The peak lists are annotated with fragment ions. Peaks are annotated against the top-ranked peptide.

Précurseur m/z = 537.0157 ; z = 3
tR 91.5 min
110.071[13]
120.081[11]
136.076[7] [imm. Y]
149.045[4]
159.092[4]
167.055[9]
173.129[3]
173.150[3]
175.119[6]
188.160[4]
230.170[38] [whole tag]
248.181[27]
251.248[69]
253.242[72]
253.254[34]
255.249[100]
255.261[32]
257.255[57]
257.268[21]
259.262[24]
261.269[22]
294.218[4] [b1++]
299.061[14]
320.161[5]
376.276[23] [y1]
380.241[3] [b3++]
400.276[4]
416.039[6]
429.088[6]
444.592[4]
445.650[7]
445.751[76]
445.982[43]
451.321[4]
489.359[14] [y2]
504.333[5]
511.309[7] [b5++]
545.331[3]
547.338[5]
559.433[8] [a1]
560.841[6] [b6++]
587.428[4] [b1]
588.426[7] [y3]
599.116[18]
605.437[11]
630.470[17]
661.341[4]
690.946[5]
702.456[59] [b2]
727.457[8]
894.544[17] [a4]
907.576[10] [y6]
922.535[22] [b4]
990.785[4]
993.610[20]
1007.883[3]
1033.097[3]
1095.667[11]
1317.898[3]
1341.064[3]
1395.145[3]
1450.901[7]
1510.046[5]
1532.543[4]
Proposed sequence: (+229.16)-K(+229.16)N(+0.98)GYVVLK(+229.16) (prob. 0.99)
Mods: a TMT 6/10/11-plex tag on the N-terminus, a TMT 6/10/11-plex tag on K1, deamidation on N2 and a TMT 6/10/11-plex tag on K8 | Chemical formula: C67[13C]12H132N13[15N]3O18 | Intensity explained: 22% | Observed mass: 1608.025 Da

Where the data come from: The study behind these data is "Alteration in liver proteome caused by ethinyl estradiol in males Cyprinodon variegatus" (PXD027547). The sample originates from Cyprinodon variegatus. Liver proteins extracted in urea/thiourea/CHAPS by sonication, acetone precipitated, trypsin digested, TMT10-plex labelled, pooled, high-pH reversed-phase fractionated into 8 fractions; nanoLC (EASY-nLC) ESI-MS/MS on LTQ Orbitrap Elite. For digestion, trypsin was used. The peptides were measured on LTQ Orbitrap Elite.